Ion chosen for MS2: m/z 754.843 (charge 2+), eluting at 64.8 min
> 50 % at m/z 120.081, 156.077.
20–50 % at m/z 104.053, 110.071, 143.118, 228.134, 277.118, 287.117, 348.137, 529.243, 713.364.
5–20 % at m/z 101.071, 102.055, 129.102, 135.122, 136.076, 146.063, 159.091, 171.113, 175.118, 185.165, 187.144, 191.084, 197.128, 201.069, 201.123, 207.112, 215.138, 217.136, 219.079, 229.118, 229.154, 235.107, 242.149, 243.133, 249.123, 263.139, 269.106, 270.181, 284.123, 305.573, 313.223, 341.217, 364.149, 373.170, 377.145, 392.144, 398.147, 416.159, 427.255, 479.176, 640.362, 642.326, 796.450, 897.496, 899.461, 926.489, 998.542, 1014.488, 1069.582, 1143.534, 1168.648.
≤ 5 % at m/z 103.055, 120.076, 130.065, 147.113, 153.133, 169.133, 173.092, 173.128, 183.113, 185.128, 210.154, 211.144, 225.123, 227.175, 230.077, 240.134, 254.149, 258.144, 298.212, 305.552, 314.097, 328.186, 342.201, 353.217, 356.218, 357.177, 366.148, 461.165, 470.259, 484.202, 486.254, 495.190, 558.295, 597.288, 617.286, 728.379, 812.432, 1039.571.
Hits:
1. MSFEDSVAILEMH | near certain, 99%
PTMs: none | Calculated mass: 1507.6687 Da | Bonds covered: 11 of 12 | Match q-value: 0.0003 | Precursor neutral mass: 1507.671 Da | Order taken from the database: M1-S2
Ion assignments: [(102.055, "Imm-E"), (104.053, "Imm-M"), (110.071, "Imm-H"), (120.081, "Imm-F"), (143.118, "int(VA-CO)"), (156.077, "y1+"), (171.113, "int(VA)"), (185.128, "int(AI)"), (191.084, "a2+"), (201.069, "b2-H2O+"), (207.112, "int(SF-CO)"), (215.138, "int(LE-CO)"), (219.079, "b2+"), (225.123, "int(LE-H2O)"), (227.175, "int(IL)"), (235.107, "int(SF)"), (240.134, "int(SVA-H2O)"), (243.133, "int(LE)"), (249.123, "int(FE-CO)"), (258.144, "int(SVA)"), (269.106, "y2-H2O+"), (277.118, "int(FE)"), (287.117, "y2+"), (298.212, "int(AIL)"), (348.137, "b3-H2O+"), (356.218, "int(ILE)"), (364.149, "int(SFE)"), (366.148, "b3+"), (373.170, "int(DSVA)"), (392.144, "int(FED)"), (398.147, "y3-H2O+"), (416.159, "y3+"), (427.255, "int(AILE)"), (479.176, "int(SFED)"), (495.190, "b4+"), (529.243, "y4+"), (642.326, "y5+"), (713.364, "y6+"), (812.432, "y7+"), (899.461, "y8+"), (1014.488, "y9+"), (1143.534, "y10+")]

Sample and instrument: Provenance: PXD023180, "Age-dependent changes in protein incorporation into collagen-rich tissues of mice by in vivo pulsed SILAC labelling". The origin of the sample is Mus musculus. Male mice were fed a heavy-lysine SILAC diet for 3-week pulses at different ages (weaning to 7 weeks, with or without a 3-week light chase; 12–15 weeks; 42–45 weeks). The study measured new protein incorporation into cartilage, bone, skin and plasma to follow proteome turnover during skeletal growth and ageing. The sample: treatment: pulsed SILAC heavy lysine diet. Digestion: trypsin. Fragmentation: HCD.